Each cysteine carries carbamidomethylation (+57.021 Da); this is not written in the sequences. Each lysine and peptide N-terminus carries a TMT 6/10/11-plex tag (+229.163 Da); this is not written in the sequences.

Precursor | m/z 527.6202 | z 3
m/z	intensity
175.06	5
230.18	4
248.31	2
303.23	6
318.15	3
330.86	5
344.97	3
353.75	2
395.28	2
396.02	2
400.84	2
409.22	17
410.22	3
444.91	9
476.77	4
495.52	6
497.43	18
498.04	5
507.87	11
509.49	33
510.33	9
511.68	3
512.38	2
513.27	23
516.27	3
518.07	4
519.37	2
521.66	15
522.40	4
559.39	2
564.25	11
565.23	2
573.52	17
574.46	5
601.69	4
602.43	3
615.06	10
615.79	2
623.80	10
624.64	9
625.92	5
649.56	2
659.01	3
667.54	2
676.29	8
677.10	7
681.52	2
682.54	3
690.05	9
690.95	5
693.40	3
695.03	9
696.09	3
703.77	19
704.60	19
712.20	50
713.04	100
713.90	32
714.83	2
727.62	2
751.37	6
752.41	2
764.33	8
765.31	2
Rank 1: TKEAEQTCR (confidence 99%)
Monoisotopic mass: 1579.8394 Da
Error: -0.4 ppm
Backbone bonds with an ion: 7 of 8
Organism: Homo sapiens
Peak identities: y1 at 175.06 | a1 at 303.23 | b3^2 at 409.22 | b4^2 at 444.91 | b5^2 at 509.49 | prec-18^3 at 521.66 | y4 at 564.25 | y4 M+1 at 565.23 | b6^2 at 573.52 | b7-18^2 at 615.06 | b7^2 at 623.80 | y8^2 at 625.92 | y5-17 at 676.29 | y5 at 693.40 | b8-18^2 at 695.03 | b8^2 at 703.77 | y6 at 764.33 | y6 M+1 at 765.31

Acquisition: Sample organism: Homo sapiens. Proteins were cut into peptides with trypsin. Instrument and fragmentation method: Orbitrap Fusion, CID. Expect fragment mass errors of up to 0.5 m/z.